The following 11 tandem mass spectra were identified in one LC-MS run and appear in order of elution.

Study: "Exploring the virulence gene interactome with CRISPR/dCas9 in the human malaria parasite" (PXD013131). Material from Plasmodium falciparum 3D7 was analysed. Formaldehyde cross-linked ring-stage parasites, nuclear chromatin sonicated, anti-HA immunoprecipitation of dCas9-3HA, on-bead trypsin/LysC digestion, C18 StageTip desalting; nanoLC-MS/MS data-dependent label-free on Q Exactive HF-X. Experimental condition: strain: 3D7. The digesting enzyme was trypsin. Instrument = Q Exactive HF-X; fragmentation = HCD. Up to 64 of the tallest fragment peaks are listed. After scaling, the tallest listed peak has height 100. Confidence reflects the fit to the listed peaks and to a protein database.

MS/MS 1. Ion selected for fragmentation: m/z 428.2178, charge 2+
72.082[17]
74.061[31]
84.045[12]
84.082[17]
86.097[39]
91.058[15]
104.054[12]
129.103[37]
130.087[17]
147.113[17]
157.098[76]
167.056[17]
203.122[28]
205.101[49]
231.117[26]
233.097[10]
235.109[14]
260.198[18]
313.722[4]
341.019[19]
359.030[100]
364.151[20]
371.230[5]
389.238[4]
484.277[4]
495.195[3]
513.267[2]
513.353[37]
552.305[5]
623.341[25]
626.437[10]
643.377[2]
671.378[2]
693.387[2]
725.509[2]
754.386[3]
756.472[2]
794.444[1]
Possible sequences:
1. TMAYEIK - 0.99
Explained peaks: a1 (74.061) | imm E-H2O (84.045) | imm K-NH3 (84.082) | imm L/I (86.097) | imm M (104.054) | y1-H2O (129.103) | y1-NH3 (130.087) | y1 (147.113) | a2 (205.101) | b2 (233.097) | y2 (260.198) | AYE internal (364.151) | y3-H2O (371.230) | y3 (389.238) | MAYE internal (495.195) | y4 (552.305) | y5 (623.341) | y6 (754.386)

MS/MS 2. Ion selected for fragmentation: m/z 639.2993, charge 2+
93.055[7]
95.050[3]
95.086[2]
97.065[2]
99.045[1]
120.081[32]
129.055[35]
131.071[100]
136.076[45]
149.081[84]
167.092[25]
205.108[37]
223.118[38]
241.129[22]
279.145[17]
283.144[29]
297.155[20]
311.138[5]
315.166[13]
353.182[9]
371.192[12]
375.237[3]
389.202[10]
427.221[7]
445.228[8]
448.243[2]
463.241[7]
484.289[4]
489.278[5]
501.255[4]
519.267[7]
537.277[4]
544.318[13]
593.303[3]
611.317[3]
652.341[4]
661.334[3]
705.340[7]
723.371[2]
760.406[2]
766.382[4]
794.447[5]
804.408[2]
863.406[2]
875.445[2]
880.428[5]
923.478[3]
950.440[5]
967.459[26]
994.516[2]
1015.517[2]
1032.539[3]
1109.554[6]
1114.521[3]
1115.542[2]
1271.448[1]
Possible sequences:
1. YFSNNYNSLR - 0.99
Explained peaks: imm F (120.081) | imm Y (136.076) | a2 (283.144) | NSL-H2O internal (297.155) | b2 (311.138) | NSL internal (315.166) | y3 (375.237) | y4 (489.278) | y5 (652.341) | y6 (766.382) | y7-NH3 (863.406) | y7 (880.428) | y8-NH3 (950.440) | y8 (967.459) | y9 (1114.521)

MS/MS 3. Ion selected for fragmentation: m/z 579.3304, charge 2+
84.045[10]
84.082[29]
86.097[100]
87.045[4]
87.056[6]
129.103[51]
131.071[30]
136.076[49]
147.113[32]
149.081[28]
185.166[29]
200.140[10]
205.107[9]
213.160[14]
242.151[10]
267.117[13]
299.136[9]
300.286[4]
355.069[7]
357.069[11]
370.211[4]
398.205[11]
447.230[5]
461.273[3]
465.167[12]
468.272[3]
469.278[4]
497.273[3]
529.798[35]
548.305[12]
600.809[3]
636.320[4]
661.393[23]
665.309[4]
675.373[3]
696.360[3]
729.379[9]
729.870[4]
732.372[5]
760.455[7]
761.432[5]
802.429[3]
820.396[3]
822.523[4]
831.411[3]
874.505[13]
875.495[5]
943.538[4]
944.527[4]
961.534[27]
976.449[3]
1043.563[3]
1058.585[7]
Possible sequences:
1. VPSNVLSNSLK - 0.99
Explained peaks: imm K-NH3 (84.082) | imm L/I (86.097) | imm N (87.056) | y1-H2O (129.103) | y1 (147.113) | PSN internal (299.136) | a4 (370.211) | b4 (398.205) | y4 (461.273) | a5 (469.278) | b5 (497.273) | y10(2+) (529.798) | y5 (548.305) | y6 (661.393) | y7 (760.455) | y8 (874.505) | y9 (961.534) | y10 (1058.585)

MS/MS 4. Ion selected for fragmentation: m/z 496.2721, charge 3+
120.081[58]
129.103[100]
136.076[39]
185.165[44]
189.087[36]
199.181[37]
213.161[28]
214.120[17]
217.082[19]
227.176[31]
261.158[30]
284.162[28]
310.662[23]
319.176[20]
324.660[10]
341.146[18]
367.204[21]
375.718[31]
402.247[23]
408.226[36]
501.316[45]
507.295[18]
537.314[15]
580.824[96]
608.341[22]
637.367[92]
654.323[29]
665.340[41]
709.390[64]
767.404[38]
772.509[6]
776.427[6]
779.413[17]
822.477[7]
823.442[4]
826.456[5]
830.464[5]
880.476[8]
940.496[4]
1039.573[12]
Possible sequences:
1. DKHGNLITTVFNK - 0.99
Explained peaks: imm F (120.081) | y1-H2O (129.103) | y2 (261.158) | b6-NH3(2+) (324.660) | y3 (408.226) | y4 (507.295) | y5 (608.341) | b6 (665.340) | y6 (709.390) | y7 (822.477)

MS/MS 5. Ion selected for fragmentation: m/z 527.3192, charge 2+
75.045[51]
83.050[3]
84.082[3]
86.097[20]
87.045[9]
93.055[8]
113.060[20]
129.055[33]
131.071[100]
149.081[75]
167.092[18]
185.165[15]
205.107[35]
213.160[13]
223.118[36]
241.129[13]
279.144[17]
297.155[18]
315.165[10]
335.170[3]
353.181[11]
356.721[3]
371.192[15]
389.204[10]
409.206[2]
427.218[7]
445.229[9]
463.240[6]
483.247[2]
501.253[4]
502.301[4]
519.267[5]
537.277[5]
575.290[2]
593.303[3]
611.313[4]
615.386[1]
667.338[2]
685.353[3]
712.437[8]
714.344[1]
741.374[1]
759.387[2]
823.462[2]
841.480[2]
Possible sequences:
1. VLEPIIQNK - 0.90
Explained peaks: imm K-NH3 (84.082) | imm L/I (86.097) | a2 (185.165) | b2 (213.160) | y6(2+) (356.721) | y4 (502.301) | y5 (615.386) | y6 (712.437) | y7-H2O (823.462) | y7 (841.480)

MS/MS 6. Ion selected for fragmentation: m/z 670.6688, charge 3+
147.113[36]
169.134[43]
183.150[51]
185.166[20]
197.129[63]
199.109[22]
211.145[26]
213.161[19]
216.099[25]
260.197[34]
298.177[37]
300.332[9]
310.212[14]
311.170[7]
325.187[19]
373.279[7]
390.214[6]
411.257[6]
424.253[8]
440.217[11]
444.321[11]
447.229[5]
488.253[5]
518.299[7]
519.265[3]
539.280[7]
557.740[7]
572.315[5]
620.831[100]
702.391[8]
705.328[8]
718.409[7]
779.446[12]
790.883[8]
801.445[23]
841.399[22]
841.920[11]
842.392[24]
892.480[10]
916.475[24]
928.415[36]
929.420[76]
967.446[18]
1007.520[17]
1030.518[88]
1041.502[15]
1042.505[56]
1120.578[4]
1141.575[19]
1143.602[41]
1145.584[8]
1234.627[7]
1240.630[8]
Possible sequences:
1. NTLTTNMNLDSSSLTNRK - 0.90
Explained peaks: y1 (147.113) | b2 (216.099) | b3-H2O (311.170) | y4 (518.299) | y6 (718.409) | y14(2+) (790.883) | y15(2+) (841.399) | y8 (892.480) | y9 (1007.520) | y10 (1120.578) | y11 (1234.627)

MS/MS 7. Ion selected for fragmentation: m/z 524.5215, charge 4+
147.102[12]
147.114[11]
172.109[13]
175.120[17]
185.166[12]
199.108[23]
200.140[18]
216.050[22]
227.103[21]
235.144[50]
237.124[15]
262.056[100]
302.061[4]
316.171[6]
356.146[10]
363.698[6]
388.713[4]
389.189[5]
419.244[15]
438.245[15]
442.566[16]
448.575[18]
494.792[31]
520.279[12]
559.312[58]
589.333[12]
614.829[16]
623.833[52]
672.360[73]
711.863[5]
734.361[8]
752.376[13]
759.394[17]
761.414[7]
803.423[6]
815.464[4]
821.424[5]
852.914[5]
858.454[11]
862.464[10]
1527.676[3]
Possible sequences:
1. YVKEMTPEEIVNSRPFR - 0.99
Explained peaks: y1 (175.120) | TP internal (199.108) | PE internal (227.103) | a2 (235.144) | PEE internal (356.146) | y6(2+) (388.713) | KEM internal (389.189) | y3 (419.244) | y7(2+) (438.245) | y11(3+) (448.575) | y8(2+) (494.792) | b4 (520.279) | y9(2+) (559.312) | y10-H2O(2+) (614.829) | y10(2+) (623.833) | y11(2+) (672.360) | b6-H2O (734.361) | b6 (752.376) | y6-NH3 (759.394) | y7-NH3 (858.454)

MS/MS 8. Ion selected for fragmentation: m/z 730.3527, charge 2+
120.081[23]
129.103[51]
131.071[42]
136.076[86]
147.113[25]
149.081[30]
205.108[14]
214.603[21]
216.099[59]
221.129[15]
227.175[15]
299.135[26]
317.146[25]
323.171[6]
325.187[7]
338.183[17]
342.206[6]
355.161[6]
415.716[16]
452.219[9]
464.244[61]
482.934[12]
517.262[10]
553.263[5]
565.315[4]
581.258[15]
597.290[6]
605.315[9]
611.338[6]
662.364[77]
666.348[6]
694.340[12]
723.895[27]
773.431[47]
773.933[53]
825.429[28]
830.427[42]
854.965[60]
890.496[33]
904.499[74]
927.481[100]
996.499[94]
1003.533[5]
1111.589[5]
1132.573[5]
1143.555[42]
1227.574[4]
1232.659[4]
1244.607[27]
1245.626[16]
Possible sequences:
1. TNTFGNYPNIYR - 0.99
Explained peaks: imm F (120.081) | imm Y (136.076) | b2 (216.099) | b3-H2O (299.135) | b3 (317.146) | PNI internal (325.187) | y2 (338.183) | y4 (565.315) | y5 (662.364) | y6 (825.429) | y8 (996.499) | y9 (1143.555) | y10-NH3 (1227.574) | y10 (1244.607)

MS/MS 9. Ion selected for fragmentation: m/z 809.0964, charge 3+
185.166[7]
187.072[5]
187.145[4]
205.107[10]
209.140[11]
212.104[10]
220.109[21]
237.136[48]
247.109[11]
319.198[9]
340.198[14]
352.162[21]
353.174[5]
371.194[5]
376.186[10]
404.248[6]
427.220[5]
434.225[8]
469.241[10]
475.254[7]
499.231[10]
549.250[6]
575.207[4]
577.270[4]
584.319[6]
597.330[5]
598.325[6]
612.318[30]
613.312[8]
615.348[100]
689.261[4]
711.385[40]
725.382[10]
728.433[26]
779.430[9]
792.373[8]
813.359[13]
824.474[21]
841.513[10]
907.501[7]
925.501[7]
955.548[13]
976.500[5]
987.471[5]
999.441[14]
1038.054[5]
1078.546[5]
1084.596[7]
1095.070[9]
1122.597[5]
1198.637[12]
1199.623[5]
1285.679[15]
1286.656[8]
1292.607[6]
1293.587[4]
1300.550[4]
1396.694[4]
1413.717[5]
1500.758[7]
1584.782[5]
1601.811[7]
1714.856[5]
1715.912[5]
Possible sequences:
1. VHDFLVLTSQSNENLLPNKEK - 0.99
Explained peaks: a2 (209.140) | PN internal (212.104) | b2 (237.136) | PNK internal (340.198) | b3 (352.162) | DFL internal (376.186) | y3 (404.248) | PNKE internal (469.241) | DFLV internal (475.254) | b4 (499.231) | a5 (584.319) | y5-H2O (597.330) | y5-NH3 (598.325) | b5 (612.318) | y5 (615.348) | b6 (711.385) | y6 (728.433) | b7 (824.474) | y7 (841.513) | y16(2+) (907.501) | b8 (925.501) | y8 (955.548) | y9 (1084.596) | y19(2+) (1095.070) | b10-H2O (1122.597) | y10 (1198.637) | y11 (1285.679) | y12-NH3 (1396.694) | y12 (1413.717) | y13 (1500.758) | b14 (1584.782) | y14 (1601.811)

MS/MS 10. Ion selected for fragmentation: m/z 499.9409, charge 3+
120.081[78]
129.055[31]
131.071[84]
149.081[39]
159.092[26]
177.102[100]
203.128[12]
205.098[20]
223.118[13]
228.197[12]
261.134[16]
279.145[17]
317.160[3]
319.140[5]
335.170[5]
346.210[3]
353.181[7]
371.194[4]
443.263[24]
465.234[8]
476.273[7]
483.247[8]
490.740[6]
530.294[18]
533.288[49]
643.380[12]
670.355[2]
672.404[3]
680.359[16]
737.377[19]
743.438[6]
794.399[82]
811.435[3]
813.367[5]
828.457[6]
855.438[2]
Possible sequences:
1. LIGEAWGQLSPAQK - 0.90
Explained peaks: imm W (159.092) | y3 (346.210) | y4 (443.263) | y5 (530.294) | y6 (643.380) | b6 (670.355) | y8-NH3 (811.435) | y8 (828.457) | b8 (855.438)
Looks chimeric with: GFGGFGGMLR, 2+, precursor 499.75. Ions: b2 (205.098) | b4 (319.140) | y5 (533.288) | y6 (680.359) | y7 (737.377) | y8 (794.399)

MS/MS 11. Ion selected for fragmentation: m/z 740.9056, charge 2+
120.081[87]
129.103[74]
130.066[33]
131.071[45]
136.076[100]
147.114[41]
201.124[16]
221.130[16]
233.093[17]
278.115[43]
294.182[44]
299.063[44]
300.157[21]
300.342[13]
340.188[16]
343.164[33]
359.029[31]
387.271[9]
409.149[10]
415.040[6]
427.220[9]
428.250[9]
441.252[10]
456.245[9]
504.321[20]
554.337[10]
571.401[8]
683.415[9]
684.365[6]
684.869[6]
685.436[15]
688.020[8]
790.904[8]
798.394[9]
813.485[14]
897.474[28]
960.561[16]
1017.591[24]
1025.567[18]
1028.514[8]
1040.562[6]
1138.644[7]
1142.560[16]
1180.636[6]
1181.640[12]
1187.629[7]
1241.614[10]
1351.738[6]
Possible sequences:
1. IDNLKVEDLFFK - 0.99
Explained peaks: imm F (120.081) | y1-H2O (129.103) | y1 (147.114) | a2 (201.124) | y2 (294.182) | b3 (343.164) | a4 (428.250) | y3 (441.252) | b4 (456.245) | y4 (554.337) | b6 (683.415) | y11(2+) (684.365) | y11(2+) isotope (684.869) | y6 (798.394) | y7 (897.474) | y8 (1025.567) | b9 (1040.562) | y9 (1138.644) | b10 (1187.629)